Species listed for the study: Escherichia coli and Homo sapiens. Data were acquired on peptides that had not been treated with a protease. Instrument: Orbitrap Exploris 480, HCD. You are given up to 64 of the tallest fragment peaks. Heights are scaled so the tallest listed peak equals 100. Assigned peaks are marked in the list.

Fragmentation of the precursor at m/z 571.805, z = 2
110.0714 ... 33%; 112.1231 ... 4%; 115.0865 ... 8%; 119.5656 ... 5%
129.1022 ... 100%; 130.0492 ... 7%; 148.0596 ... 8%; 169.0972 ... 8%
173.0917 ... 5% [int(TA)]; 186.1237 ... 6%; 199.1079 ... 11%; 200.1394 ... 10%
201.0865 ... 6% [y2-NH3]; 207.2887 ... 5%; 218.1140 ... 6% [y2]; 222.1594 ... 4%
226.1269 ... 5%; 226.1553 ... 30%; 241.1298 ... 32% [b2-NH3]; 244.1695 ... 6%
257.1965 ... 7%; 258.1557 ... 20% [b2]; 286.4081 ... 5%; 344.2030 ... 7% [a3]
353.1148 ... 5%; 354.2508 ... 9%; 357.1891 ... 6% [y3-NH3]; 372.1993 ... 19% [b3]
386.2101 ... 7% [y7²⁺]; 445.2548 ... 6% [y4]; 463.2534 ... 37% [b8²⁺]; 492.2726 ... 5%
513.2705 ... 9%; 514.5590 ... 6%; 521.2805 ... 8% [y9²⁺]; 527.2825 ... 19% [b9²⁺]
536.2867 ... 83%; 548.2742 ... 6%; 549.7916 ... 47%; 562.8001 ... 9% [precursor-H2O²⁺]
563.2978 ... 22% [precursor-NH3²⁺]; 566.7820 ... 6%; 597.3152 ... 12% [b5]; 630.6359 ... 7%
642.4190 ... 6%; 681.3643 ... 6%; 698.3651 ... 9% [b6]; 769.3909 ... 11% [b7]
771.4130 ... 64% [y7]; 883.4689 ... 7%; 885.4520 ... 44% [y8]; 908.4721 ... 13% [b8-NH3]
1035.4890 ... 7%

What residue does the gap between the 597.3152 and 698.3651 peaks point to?
Taking the difference yields 101.0499, in agreement with threonine (T), residue mass 101.0477.

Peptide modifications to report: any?
No.

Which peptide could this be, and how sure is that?
TRNPQTARQA - confident